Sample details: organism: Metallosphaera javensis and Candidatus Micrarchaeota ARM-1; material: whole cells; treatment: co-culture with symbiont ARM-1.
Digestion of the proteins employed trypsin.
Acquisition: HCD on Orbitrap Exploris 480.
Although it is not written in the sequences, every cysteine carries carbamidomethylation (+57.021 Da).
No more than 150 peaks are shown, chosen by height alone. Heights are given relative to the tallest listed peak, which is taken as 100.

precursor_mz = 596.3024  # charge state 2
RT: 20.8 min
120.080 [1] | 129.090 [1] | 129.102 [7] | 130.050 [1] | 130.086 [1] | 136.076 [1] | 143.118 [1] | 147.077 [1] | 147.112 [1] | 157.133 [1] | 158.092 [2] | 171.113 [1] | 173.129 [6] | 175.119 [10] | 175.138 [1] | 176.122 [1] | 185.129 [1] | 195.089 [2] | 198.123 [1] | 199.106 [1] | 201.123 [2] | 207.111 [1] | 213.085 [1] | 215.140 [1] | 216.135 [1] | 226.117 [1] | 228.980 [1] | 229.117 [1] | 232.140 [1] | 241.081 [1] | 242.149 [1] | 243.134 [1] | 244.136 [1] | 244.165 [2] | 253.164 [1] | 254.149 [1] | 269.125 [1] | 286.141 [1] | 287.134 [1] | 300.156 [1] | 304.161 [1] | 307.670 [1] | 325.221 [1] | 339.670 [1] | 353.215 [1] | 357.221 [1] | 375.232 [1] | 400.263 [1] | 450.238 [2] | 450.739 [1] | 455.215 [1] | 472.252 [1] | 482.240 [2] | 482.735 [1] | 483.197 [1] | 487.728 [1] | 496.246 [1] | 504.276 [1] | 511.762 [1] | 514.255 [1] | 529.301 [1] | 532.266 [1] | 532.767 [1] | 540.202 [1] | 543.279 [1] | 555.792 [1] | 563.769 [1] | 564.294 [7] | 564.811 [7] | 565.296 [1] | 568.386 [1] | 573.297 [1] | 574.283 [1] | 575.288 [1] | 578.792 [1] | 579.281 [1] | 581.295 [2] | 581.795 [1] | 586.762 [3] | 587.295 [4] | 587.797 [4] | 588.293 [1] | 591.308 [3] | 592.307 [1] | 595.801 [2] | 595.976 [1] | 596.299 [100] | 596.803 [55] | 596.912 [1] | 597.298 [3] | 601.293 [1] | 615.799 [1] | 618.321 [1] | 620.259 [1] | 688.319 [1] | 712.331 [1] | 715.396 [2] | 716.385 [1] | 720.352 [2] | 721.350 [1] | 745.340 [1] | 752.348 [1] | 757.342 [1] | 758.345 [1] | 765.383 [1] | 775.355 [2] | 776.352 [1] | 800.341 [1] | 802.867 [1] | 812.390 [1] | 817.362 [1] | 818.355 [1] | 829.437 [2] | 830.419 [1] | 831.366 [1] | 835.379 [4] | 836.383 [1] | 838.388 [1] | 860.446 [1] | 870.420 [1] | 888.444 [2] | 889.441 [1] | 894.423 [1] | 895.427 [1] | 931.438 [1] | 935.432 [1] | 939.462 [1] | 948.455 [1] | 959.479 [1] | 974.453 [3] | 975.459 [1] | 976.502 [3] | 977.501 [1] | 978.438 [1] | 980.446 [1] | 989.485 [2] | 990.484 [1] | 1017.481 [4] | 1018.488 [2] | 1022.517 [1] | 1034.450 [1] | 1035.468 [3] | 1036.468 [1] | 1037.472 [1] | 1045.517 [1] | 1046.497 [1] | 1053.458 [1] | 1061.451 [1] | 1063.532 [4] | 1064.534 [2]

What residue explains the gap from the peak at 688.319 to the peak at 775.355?
The residue mass of serine (S) is 87.032, which matches the gap of 87.036.

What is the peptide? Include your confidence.
SLRN(+0.98)ESSLER, probability 99%

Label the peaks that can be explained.
158.092,y1-NH3
173.129,a2
175.119,y1
176.122,y1 M+1
201.123,b2
287.134,y2-NH3
304.161,y2
357.221,b3
472.252,b4
487.728,y8-NH3^2+
496.246,y8^2+
504.276,y4
573.297,y5-H2O
574.283,y5-NH3
587.295,precursor-H2O^2+
587.797,precursor-H2O^2+ M+1
588.293,precursor-H2O^2+ M+2
591.308,y5
592.307,y5 M+1
596.299,precursor^2+
596.803,precursor^2+ M+1
601.293,b5
688.319,b6
720.352,y6
721.350,y6 M+1
757.342,b7-H2O
758.345,b7-H2O M+1
775.355,b7
776.352,b7 M+1
817.362,y7-H2O
818.355,y7-NH3
835.379,y7
836.383,y7 M+1
860.446,a8
870.420,b8-H2O
888.444,b8
889.441,b8 M+1
974.453,y8-NH3
975.459,y8-NH3 M+1
989.485,a9
990.484,a9 M+1
1017.481,b9
1018.488,b9 M+1

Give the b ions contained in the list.
b2, b3, b4, b5, b6, b7, b8 and b9.